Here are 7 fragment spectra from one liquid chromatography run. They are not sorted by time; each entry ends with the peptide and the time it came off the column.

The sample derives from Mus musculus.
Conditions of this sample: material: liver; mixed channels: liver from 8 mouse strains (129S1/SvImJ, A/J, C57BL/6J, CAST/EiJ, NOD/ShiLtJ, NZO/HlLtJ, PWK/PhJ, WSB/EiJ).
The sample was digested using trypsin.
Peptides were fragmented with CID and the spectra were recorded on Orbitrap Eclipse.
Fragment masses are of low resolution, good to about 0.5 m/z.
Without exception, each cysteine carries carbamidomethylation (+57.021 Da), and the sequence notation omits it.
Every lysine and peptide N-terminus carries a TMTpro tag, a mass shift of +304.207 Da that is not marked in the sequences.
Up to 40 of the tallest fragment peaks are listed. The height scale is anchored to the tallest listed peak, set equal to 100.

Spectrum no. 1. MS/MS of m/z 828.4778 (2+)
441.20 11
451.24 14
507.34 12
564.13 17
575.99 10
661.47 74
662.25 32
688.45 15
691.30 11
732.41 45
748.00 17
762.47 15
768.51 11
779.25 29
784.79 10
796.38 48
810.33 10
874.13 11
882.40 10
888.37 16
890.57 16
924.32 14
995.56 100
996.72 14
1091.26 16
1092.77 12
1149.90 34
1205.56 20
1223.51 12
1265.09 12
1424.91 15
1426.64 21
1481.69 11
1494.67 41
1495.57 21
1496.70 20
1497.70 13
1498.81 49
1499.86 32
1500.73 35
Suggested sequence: SDASTSAAPLK
Confidence in the match: secure, 99%
Annotated peaks: y1 451.24; b2 507.34; y2 564.13; y3 661.47; y4 732.41; y6 890.57; b7 924.32; b8 995.56; b8 M+1 996.72; y9 1149.90; b10 1205.56
Elution time: 36.6 minutes

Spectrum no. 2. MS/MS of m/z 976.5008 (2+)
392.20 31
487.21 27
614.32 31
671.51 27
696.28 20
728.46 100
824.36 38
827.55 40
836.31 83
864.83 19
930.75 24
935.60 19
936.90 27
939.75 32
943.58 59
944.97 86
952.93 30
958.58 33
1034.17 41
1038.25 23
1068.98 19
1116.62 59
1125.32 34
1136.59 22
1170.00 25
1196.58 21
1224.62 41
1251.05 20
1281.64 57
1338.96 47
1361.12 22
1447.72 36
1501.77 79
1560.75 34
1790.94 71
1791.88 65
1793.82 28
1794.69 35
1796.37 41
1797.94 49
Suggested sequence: SLSEDCEVGGYK
Confidence in the match: secure, 99%
Annotated peaks: b1 392.20; y2 614.32; y3 671.51; y4 728.46; y5 827.55; y7 1116.62; a8 1196.58; b8 1224.62; b9 1281.64; y10 1447.72; b11 1501.77; y11 1560.75
Elution time: 52.4 minutes

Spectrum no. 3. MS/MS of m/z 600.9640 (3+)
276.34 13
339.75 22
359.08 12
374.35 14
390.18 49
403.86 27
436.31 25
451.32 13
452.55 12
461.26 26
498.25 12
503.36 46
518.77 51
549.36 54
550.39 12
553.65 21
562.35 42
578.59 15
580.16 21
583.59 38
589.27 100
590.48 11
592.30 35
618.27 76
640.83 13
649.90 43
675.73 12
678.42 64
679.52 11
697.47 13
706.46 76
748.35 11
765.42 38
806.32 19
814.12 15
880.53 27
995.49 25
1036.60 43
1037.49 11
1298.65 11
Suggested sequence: MIEQDDFDINTR
Confidence in the match: secure, 99%
Annotated peaks: y2 276.34; b3²⁺ 339.75; y6-H2O²⁺ 374.35; y3 390.18; b4²⁺ 403.86; b1 436.31; b5²⁺ 461.26; y8²⁺ 498.25; y4 503.36; b6²⁺ 518.77; b2 549.36; b2 M+1 550.39; y9²⁺ 562.35; b7-H2O²⁺ 583.59; b7²⁺ 592.30; y5 618.27; b8-H2O²⁺ 640.83; b8²⁺ 649.90; b3 678.42; b3 M+1 679.52; b9-H2O²⁺ 697.47; b9²⁺ 706.46; y6 765.42; b11²⁺ 814.12; y7 880.53; y8 995.49; b6 1036.60; b6 M+1 1037.49; b8 1298.65
Elution time: 78.7 minutes

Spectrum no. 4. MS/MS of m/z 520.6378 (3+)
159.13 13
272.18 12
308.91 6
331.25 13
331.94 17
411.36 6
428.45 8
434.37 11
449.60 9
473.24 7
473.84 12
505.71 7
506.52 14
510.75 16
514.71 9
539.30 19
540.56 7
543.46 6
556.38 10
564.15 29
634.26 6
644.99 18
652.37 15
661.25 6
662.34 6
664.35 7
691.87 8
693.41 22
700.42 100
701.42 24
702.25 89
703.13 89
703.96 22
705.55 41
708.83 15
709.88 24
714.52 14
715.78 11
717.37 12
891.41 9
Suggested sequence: ELSAWIQRPR
Confidence in the match: secure, 99%
Annotated peaks: Imm-W 159.13; y2 272.18; y3-NH3 411.36; y3 or y6²⁺ 428.45; b1 434.37; precursor-H2O³⁺ 514.71; y4-NH3 539.30; y4 556.38; y9²⁺ 564.15; b3 634.26; b8²⁺ 644.99; b9²⁺ 693.41; b4 705.55; b5 891.41
Elution time: 70.1 minutes

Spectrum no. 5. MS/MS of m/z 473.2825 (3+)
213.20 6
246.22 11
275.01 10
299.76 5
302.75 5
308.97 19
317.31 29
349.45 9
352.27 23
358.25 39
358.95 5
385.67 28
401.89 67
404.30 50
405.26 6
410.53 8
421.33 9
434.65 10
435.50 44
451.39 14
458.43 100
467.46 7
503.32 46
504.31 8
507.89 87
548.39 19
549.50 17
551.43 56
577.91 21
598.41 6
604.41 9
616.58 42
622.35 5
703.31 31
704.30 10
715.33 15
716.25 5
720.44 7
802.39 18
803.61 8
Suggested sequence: SDPVVIVSAAR
Confidence in the match: secure, 99%
Annotated peaks: y2 246.22; y6-H2O²⁺ 299.76; b3²⁺ 302.75; y6²⁺ 308.97; y3 317.31; y7-H2O²⁺ 349.45; y7²⁺ 358.25; b5²⁺ 401.89; y4 404.30; y4 M+1 405.26; b6²⁺ 458.43; precursor-H2O³⁺ 467.46; y5 503.32; y5 M+1 504.31; b7²⁺ 507.89; b8²⁺ 551.43; b9-H2O²⁺ 577.91; y6-H2O 598.41; b3 604.41; y6 616.58; b10²⁺ 622.35; b4 703.31; b4 M+1 704.30; y7 715.33; y7 M+1 716.25; b5 802.39
Elution time: 62.7 minutes

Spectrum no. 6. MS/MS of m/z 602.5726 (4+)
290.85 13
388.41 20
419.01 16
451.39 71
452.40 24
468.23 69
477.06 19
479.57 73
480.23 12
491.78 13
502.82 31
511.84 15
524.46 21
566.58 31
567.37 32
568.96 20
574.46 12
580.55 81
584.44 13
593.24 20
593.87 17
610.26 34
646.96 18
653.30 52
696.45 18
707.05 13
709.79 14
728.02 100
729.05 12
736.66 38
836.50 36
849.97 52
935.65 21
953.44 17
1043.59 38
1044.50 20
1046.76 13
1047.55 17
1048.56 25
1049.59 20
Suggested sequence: SEDAEVSKDEEEK
Confidence in the match: secure, 99%
Annotated peaks: y2²⁺ 290.85; b5²⁺ 419.01; y1 451.39; y1 M+1 452.40; b6²⁺ 468.23; y7³⁺ 491.78; b7-H2O²⁺ 502.82; b7²⁺ 511.84; y2 580.55; b8²⁺ 728.02; b5 836.50; b10²⁺ 849.97; b6 or y5-H2O 935.65; y5 953.44
Elution time: 30.7 minutes

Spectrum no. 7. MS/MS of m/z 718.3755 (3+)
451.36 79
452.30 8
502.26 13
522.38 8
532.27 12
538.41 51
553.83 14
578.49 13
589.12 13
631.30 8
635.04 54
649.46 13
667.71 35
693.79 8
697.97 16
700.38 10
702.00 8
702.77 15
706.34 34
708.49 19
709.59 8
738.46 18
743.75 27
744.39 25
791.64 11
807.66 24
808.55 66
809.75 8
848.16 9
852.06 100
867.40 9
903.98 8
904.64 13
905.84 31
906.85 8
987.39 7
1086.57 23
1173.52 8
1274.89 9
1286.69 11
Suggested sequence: ESDTSYVSLEAESK
Confidence in the match: secure, 99%
Annotated peaks: y1 451.36; y1 M+1 452.30; y2 538.41; b8-H2O²⁺ 578.49; b9-H2O²⁺ 635.04; y3-H2O 649.46; b10²⁺ 708.49; y4 738.46; b11²⁺ 743.75; b12²⁺ 808.55; b13²⁺ 852.06; y5 867.40; b6 987.39; b7 1086.57; b8 1173.52; b9 1286.69
Elution time: 64.2 minutes